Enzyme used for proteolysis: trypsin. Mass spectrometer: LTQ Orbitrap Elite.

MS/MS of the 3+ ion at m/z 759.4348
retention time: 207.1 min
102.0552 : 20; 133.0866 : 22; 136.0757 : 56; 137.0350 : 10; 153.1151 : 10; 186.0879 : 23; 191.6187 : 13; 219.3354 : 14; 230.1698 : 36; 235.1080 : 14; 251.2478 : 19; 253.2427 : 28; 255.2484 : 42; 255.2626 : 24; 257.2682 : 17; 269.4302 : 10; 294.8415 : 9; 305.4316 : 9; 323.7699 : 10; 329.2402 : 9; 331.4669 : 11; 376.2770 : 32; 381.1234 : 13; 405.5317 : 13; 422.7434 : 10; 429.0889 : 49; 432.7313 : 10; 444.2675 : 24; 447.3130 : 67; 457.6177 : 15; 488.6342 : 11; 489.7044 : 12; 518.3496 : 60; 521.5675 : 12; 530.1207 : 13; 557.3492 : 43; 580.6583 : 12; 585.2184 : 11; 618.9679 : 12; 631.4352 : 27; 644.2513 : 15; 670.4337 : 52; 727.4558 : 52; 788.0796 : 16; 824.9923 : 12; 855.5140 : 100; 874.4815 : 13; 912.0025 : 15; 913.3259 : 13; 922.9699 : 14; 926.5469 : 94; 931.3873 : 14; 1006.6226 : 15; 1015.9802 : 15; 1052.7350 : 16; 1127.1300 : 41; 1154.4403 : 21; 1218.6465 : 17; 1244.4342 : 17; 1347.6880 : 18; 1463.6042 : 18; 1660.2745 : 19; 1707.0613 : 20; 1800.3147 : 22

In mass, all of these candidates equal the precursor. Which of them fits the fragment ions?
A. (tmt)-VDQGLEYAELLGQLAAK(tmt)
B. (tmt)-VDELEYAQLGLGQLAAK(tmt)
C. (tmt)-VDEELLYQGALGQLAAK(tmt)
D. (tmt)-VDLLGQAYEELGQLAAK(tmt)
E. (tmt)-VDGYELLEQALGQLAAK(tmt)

Answer: D
Matched b and y ions per candidate: 7 for A, 7 for B, 7 for C, 13 for D and 7 for E.

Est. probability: 99%
Labelled peaks:
- E immonium, 102.0552
- Y immonium, 136.0757
- GQ internal, 186.0879
- whole tag, 230.1698
- AY internal, 235.1080
- b1, 329.2402
- y1, 376.2770
- b2, 444.2675
- y2, 447.3130
- y3, 518.3496
- b3, 557.3492
- y4, 631.4352
- b4, 670.4337
- b5, 727.4558
- b6, 855.5140
- b7, 926.5469
- b9, 1218.6465
- b10, 1347.6880